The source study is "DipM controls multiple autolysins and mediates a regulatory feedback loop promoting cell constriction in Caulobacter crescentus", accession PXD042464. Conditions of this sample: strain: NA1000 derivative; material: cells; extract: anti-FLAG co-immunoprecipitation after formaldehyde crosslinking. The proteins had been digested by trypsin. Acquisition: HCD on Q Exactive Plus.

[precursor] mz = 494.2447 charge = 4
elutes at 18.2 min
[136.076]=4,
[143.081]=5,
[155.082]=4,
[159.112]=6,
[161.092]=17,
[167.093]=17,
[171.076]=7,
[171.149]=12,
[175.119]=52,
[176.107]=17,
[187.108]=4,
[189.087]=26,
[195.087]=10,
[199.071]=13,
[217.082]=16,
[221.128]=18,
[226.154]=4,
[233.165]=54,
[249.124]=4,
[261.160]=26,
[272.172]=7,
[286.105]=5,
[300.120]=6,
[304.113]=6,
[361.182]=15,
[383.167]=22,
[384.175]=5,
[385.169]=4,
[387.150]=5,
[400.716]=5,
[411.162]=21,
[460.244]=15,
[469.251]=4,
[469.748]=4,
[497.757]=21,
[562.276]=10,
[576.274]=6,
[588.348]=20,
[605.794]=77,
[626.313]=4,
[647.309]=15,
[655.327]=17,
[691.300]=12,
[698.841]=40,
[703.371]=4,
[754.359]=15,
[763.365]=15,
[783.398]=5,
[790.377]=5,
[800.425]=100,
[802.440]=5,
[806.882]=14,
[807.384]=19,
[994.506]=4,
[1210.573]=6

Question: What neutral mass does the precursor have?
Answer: Taking the proton mass 1.00728 off the m/z and then multiplying by 4 gives 1972.950 Da.

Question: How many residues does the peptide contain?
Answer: 18 residues.

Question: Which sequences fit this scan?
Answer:
  IFTSESVSEGHPDKVADR	99%

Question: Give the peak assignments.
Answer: int SV-CO (159.11), int TS-CO (161.09), int GH-CO (167.09), int TS-H2O (171.08), y1 (175.12), int SV (187.11), int TS (189.09), int GH (195.09), int SE-H2O (199.07), int SE (217.08), int FT-CO (221.13), a2 (233.17), int FT (249.12), b2 (261.16), int SES-H2O (286.11), int SES (304.11), y3 (361.18), y7²⁺ (400.72), int SEGH (411.16), y8²⁺ (469.25), y8²⁺ isotope (469.75), y9²⁺ (497.76), y10²⁺ (562.28), y5 (588.35), y11²⁺ (605.79), int PDKVAD (626.31), b6-H2O (647.31), y12²⁺ (655.33), y13²⁺ (698.84), y6 (703.37), y14-H2O²⁺ (754.36), y14²⁺ (763.37), y7-NH3 (783.40), y7 (800.43), y15²⁺ (806.88), b15²⁺ (807.38), y9 (994.51), y11 (1210.57)

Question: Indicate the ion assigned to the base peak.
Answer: mz=800.425; ion=y7; description=the last 7 residues (PDKVADR), charge 1+

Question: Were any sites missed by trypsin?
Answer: Uncut after K14; total 1.

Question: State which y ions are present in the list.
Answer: y1, y3, y5, y6, y7, y8, y9, y10, y11, y12, y13, y14 and y15.